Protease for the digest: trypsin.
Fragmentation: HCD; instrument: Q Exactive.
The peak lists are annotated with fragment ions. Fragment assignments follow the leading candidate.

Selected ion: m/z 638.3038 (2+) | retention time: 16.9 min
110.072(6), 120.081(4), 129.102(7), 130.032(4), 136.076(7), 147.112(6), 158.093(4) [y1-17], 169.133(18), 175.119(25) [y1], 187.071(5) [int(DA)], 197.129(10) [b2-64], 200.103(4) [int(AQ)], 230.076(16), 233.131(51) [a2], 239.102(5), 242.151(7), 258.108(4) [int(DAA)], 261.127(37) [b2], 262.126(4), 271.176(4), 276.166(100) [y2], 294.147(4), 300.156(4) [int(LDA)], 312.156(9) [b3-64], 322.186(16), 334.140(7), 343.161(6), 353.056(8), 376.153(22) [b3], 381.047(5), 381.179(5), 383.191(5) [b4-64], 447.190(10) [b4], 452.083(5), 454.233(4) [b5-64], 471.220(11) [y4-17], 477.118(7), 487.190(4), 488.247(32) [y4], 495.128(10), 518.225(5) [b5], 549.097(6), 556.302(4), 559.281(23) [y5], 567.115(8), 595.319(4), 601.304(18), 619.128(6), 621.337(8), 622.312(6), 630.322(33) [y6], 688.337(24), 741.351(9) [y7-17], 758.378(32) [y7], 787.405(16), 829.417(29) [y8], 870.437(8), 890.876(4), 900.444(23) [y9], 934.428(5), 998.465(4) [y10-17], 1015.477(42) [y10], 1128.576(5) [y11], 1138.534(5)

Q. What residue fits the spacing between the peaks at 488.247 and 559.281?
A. The gap equals 71.034 and corresponds to alanine (A), which has a residue mass of 71.037.

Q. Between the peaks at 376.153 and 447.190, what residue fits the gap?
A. The difference is 71.037, which corresponds to alanine (A), residue mass 71.037.

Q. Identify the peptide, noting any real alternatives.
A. M[+15.9949]LDAAQAAPDTR
Confidence: 0.99

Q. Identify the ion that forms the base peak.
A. The peak at m/z 276.166 is assigned to y2, which represents the last 2 residues (TR), charge 1+.

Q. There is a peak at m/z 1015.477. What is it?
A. m/z 1015.477: y10, the last 10 residues (DAAQAAPDTR), charge 1+.

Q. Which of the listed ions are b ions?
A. b2, b3, b4 and b5.